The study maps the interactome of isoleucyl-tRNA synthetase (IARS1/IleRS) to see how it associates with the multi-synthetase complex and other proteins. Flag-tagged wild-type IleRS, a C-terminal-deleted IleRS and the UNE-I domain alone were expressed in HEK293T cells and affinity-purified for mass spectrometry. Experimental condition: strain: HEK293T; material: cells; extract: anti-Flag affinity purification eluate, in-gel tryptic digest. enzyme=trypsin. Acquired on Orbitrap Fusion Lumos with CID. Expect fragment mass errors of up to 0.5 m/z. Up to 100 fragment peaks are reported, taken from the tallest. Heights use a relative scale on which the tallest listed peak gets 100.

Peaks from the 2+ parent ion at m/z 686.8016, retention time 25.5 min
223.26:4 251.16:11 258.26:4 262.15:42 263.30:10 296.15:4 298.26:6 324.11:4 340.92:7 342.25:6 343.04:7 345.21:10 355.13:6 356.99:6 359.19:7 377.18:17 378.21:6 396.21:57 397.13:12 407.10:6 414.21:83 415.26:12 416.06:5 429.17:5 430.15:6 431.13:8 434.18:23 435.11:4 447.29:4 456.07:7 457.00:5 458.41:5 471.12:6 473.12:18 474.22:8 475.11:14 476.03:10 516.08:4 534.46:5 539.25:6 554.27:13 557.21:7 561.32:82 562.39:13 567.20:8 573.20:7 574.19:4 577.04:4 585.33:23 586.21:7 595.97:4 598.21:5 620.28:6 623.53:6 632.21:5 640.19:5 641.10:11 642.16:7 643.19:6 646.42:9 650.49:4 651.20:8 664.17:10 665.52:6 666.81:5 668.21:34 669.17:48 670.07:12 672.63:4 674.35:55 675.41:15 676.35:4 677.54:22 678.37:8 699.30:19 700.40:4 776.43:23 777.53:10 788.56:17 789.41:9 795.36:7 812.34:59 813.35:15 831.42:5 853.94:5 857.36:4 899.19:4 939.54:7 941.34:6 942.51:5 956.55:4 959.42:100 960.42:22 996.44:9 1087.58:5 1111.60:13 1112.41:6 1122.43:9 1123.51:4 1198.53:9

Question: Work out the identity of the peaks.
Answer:
y2 +SR: 262.15
y3 +D: 377.18
y4 +G: 434.18
y5 +C(triox): 585.33
y6 +N: 699.30
y7 +I: 812.34
y8 +F: 959.42
y9 +Y: 1122.43
b2 +HI: 251.16
b3 +Y: 414.21
b4 +F: 561.32
b5 +I: 674.35
b6 +N: 788.56
b7 +C(triox): 939.54
b8 +G: 996.44
b9 +D: 1111.60
b10 +S: 1198.53
y3-18: 359.19
y5-18: 567.20
y7-17: 795.36
y8-18: 941.34
b3-18: 396.21
a2: 223.26
a5: 646.42
y3 iso1: 378.21
b3-18 iso1: 397.13
b3 iso1: 415.26
y4 iso1: 435.11
b4 iso1: 562.39
y5 iso1: 586.21
b5 iso1: 675.41
y6 iso1: 700.40
b6 iso1: 789.41
y7 iso1: 813.35
y8 iso1: 960.42
b9 iso1: 1112.41
y9 iso1: 1123.51

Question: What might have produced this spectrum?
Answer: HIYFINC(triox)GDSR - 90%

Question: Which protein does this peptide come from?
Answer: Protein phosphatase 1B (PPM1B, O75688), residues 143 to 153.

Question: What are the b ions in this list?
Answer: b2, b3, b4, b5, b6, b7, b8, b9 and b10.

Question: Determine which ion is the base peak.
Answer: The peak at m/z 959.42 belongs to y8, i.e. the last 8 residues (FINCGDSR), charge 1+.